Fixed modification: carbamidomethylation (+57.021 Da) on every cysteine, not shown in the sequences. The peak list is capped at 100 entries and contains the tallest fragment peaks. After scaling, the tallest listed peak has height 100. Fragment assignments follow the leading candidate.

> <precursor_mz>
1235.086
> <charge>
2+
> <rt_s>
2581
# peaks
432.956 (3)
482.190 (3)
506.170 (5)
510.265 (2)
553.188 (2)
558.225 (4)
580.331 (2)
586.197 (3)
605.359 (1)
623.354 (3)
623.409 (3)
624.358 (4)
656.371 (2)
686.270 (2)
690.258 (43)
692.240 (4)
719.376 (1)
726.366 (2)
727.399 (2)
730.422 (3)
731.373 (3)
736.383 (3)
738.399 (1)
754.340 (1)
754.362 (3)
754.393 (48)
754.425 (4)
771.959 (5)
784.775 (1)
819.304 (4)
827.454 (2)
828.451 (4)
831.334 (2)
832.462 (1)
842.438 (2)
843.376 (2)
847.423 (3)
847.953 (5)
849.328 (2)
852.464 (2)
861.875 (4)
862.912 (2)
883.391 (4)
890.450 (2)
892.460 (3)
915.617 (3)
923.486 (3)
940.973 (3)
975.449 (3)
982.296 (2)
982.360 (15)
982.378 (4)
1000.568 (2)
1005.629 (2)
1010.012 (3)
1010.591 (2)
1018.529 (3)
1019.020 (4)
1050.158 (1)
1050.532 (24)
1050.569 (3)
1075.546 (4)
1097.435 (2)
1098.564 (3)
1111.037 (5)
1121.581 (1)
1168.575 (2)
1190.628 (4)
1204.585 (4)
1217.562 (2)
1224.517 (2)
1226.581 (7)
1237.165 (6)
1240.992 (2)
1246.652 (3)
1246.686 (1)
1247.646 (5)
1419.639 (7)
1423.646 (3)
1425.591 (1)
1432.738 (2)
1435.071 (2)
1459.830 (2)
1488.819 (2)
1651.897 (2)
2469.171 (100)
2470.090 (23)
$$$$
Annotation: y5 506.170, b5 510.265, b6 623.354, y7 690.258, b7-H2O 736.383, b7 754.393, y8 819.304, b16++ 890.450, y9 982.360, b10 1050.532, b20++ 1075.546, b21++ 1111.037, b22++ 1168.575, p-NH3++ 1226.581, b12 1246.652, y13 1419.639, p 2469.171
Shortlist:
* HAISTIMPAQPVQLYEPSADADD (confidence 99%)
Monoisotopic mass: 2468.1530 Da
Intensity explained: 57%
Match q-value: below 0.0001
Protein match: RNA-binding protein Hfq (hfq, B8GW92)
Residues: 60-82
Protein's organism: Caulobacter vibrioides
Observed mass: 2468.157 Da

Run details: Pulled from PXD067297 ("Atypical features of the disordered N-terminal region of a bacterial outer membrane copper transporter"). The biological material was derived from Caulobacter vibrioides NA1000. The sample: strain: NA1000; medium: PYE. Enzymatic digestion was performed using trypsin. MS used: timsTOF Pro.